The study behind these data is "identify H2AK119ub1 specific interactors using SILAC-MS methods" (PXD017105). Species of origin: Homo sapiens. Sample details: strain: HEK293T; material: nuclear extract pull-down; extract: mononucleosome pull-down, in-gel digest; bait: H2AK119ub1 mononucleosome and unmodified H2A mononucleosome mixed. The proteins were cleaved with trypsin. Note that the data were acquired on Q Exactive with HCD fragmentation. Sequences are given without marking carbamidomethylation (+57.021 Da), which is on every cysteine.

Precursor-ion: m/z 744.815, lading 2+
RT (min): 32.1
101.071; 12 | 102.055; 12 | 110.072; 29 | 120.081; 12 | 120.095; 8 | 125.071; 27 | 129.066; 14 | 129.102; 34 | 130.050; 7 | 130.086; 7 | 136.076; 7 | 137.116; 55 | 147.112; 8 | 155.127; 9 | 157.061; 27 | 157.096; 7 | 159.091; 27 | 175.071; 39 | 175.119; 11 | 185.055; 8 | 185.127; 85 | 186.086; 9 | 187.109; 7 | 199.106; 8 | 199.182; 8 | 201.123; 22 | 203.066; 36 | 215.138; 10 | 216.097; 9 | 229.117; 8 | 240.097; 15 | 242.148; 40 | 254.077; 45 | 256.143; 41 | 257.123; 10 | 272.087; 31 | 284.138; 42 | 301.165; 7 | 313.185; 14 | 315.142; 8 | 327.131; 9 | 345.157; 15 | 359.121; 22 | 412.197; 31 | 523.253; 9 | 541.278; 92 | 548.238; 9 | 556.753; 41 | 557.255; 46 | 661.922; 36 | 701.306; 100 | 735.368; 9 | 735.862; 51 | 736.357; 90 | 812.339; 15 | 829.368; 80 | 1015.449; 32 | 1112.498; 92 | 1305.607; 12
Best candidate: DSSSPWQCPVCR[Label:13C(6)15N(4)] [0.99]
Elemental formula: C54[13C]6H91N15[15N]4O21S2; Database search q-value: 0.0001; Protein match: Zinc finger MYND domain-containing protein 11 (ZMYND11, Q15326); Measured neutral mass: 1487.615 Da; Order taken from the database: D1-S2, P9-V10
Assignments:
- 701.306: y5
- 541.278: y4
- 1112.498: y8
- 185.127: y1
- 829.368: y6
- 557.255: y8^2 13C
- 284.138: int(PW)
- 556.753: y8^2
- 256.143: int(PW-CO)
- 175.071: a2
- 203.066: b2
- 1015.449: y7
- 412.197: int(PWQ)
- 272.087: b3-H2O
- 159.091: imm W
- 359.121: b4-H2O
- 345.157: y2
- 812.339: y6-NH3
- 101.071: imm Q
- 548.238: y8-NH3^2
- 315.142: int(WQ)
- 185.055: b2-H2O